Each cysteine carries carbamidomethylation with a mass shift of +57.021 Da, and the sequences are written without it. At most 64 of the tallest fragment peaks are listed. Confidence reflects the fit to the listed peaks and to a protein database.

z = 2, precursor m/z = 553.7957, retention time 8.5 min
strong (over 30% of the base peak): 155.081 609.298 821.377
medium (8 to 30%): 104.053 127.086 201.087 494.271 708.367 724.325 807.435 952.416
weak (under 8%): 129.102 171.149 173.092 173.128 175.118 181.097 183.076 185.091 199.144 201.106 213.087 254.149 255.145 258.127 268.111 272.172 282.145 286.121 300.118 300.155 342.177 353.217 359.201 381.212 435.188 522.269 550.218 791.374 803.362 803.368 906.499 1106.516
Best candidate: EAVVVDYGVR - almost certain, 99%
Modifications: none | Precursor mass error: +0.1 ppm | Explained intensity: 33% | Bonds covered: 6 of 9 | Measured neutral mass: 1105.577 Da | Residues whose order the peaks leave open: E1-A2, Y7-V9
Ions assigned: 609.298 = y5, 708.367 = y6, 807.435 = y7, 494.271 = y4, 201.087 = b2, 906.499 = y8, 300.155 = b3, 173.092 = a2, 183.076 = b2-H2O, 175.118 = y1, 282.145 = b3-H2O, 381.212 = b4-H2O, 435.188 = int VDYG

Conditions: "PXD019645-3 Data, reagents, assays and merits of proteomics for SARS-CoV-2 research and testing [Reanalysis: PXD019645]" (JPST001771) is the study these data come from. The sample: material: cells. Digestion of the proteins employed trypsin. Measurements were performed with Orbitrap Fusion Lumos as the instrument.